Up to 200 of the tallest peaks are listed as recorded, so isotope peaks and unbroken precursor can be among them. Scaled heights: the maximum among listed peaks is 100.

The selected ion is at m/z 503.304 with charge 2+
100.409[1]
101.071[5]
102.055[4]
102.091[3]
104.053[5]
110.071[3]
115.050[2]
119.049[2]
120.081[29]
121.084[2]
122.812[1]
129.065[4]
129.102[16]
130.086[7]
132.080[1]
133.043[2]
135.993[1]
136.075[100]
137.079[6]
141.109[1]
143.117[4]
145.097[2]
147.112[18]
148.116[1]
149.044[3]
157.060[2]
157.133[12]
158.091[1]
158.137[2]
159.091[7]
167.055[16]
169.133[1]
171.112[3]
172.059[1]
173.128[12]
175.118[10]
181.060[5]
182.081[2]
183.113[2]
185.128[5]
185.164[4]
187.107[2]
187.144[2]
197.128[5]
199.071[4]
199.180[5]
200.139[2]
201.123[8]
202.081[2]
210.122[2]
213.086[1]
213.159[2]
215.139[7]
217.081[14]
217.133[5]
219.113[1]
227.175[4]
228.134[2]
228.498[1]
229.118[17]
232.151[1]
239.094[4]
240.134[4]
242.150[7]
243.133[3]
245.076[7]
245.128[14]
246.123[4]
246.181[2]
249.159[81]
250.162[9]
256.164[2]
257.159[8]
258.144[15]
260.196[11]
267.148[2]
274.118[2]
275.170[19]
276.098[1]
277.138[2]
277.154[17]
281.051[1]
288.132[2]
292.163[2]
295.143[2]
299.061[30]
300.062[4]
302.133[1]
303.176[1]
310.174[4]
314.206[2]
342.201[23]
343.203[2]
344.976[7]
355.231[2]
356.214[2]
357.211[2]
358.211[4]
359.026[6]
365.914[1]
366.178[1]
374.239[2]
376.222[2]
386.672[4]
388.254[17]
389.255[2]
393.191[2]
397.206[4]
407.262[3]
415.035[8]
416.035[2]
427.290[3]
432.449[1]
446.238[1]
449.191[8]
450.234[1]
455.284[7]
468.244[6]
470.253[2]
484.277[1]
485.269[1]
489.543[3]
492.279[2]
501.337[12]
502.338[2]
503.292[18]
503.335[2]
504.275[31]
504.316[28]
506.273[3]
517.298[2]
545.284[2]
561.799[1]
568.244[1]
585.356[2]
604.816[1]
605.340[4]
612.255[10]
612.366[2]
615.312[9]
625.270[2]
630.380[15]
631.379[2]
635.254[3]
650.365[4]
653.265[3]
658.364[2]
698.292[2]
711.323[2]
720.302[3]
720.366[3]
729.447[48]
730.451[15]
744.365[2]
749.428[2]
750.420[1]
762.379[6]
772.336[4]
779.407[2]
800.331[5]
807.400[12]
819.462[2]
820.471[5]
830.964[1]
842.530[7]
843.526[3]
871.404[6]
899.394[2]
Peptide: YLIDIIQK (99%)
Modified residues: none; Chemical formula: C48H80N10O13; Theoretical neutral mass: 1004.5906 Da; Share of listed intensity explained: 40%; Cleavages seen: 6 of 7; From protein: Tripartite motif-containing protein 59-like (LOC116288740, A0A6P8H854); Neutral mass: 1004.593 Da
Fragment ions:
101.071: immonium Q
129.102: y1-H2O
130.086: y1-NH3
136.075: immonium Y
137.079: immonium Y isotope
147.112: y1
148.116: y1 isotope
249.159: a2
250.162: a2 isotope
257.159: y2-H2O
258.144: y2-NH3
275.170: y2
277.154: b2
342.201: internal LID
343.203: internal LID isotope
355.231: internal IIQ
388.254: y3
389.255: y3 isotope
455.284: internal LIDI
501.337: y4
502.338: y4 isotope
729.447: y6
730.451: y6 isotope
842.530: y7

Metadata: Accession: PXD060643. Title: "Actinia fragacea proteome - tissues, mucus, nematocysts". Taxon: Actinia fragacea. Conditions of this sample: material: nematocysts; extract: SDT buffer protein extract, trypsin digest. Digestion enzyme: trypsin. MS instrument: Q Exactive HF.